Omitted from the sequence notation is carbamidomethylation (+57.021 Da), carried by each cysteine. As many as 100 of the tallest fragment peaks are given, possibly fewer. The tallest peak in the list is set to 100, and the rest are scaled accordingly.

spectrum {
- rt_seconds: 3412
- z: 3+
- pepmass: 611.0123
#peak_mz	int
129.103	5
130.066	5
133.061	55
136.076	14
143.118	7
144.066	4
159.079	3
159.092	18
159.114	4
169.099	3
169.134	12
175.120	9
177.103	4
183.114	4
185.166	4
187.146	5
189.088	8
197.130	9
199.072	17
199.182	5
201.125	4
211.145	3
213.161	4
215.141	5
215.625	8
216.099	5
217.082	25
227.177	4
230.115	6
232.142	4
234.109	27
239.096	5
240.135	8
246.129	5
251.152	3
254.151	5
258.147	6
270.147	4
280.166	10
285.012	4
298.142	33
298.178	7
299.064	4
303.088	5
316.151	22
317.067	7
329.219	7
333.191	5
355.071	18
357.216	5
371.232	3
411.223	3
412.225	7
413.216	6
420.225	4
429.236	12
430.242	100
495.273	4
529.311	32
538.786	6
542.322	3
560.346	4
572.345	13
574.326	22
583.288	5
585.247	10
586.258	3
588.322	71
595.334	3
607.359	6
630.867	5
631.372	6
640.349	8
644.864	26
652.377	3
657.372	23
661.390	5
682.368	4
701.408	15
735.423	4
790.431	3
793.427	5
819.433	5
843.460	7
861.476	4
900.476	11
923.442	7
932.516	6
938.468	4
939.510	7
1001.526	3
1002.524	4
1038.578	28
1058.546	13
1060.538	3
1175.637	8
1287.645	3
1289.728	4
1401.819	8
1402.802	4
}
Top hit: VSAVLHQFGVHILPVTN, firm
Molecular formula: C85H135N23O22; Monoisotopic mass: 1830.0152 Da; Precursor error: -0.1 ppm; Matched intensity: 37%; Bond coverage: 11 of 16; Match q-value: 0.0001; Precursor neutral mass: 1830.015 Da; Residues the ladder does not order: V1-A3, L5-H6, F8-G9, P14-V15
Fragment assignments: 133.06 = y(1)+, 159.11 = a(2)+, 169.10 = b(2)-H2O+, 216.10 = y(2)-H2O+, 217.08 = y(2)-NH3+, 234.11 = y(2)+, 240.14 = b(3)-H2O+, 258.15 = b(3)+, 280.17 = int. PVT-H2O, 298.18 = int. PVT, 316.15 = y(3)-NH3+, 329.22 = a(4)+, 357.22 = b(4)+, 371.23 = int. SAVL, 412.23 = y(4)-H2O+, 588.32 = b(11)++, 607.36 = b(6)+, 644.86 = b(12)++, 701.41 = b(13)++, 735.42 = b(7)+, 932.52 = y(9)-NH3+, 939.51 = b(9)+, 1038.58 = b(10)+, 1175.64 = b(11)+, 1401.82 = b(13)+
Likely also present: DTVILTQGTGWQVPTGR [z=3] - 175.12 = y(1)+, 232.14 = y(2)+, 333.19 = y(3)+, 429.24 = b(4)+, 430.24 = y(4)+, 529.31 = y(5)+, 542.32 = b(5)+, 657.37 = y(6)+, 900.48 = y(8)+, 1001.53 = y(9)+, 1058.55 = y(10)+, 1287.65 = y(12)+

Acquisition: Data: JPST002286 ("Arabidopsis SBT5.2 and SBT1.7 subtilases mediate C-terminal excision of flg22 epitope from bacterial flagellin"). Recorded for this sample: organism: Arabidopsis thaliana; strain: Columbia; material: submerged culture medium; genotype: wild type; medium: B5 liquid medium with 1% sucrose; extract: Lys-C/trypsin digest. Protein cleavage by trypsin. Recorded with HCD fragmentation (instrument: Q Exactive).